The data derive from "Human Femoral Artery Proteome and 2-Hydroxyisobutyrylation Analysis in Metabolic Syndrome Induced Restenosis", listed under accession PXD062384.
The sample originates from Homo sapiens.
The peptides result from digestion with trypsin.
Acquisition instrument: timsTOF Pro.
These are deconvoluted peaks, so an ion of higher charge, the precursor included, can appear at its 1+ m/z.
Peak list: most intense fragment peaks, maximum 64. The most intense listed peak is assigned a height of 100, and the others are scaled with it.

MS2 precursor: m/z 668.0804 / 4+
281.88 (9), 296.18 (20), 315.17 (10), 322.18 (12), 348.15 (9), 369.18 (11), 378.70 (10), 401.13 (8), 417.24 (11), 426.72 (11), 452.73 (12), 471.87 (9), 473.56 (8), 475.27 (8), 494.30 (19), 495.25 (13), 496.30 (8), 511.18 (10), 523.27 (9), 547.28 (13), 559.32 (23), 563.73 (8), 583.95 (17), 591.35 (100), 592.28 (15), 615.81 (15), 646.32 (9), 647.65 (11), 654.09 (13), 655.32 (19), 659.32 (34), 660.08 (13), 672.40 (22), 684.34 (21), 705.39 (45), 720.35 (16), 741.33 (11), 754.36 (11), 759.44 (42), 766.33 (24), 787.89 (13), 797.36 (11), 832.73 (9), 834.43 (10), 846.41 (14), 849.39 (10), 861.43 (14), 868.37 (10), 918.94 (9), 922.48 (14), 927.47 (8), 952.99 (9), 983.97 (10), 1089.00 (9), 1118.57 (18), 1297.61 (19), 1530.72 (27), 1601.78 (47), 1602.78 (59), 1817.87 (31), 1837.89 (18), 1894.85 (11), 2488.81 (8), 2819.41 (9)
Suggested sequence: ALHDEEATIIHHYAFSENPTVFK (prob. 99%)
Chemical formula: C122H177N31O37 | Calculated monoisotopic mass: 2668.2922 Da | Mass error: +0.1 ppm | Protein match: Beta-1,3-glucosyltransferase (B3GLCT, Q6Y288) | Residues: 160-182 | Precursor neutral mass: 2668.292 Da
Annotation: y_4 494.30; y_5 591.35; y_5 2+ 296.18; y_6 705.39; y_7 834.43; y_12 2+ 720.35; b_6 2+ 348.15; b_7 766.33; b_10 2+ 547.28; b_11 2+ 615.81; b_12 2+ 684.34; b_13 1530.72; b_14 1601.78; y_8-NH3 2+ 452.73; b_8-H2O 849.39; b_16-H2O 1817.87; internal-HDEE 511.18; b_14 isotope 1602.78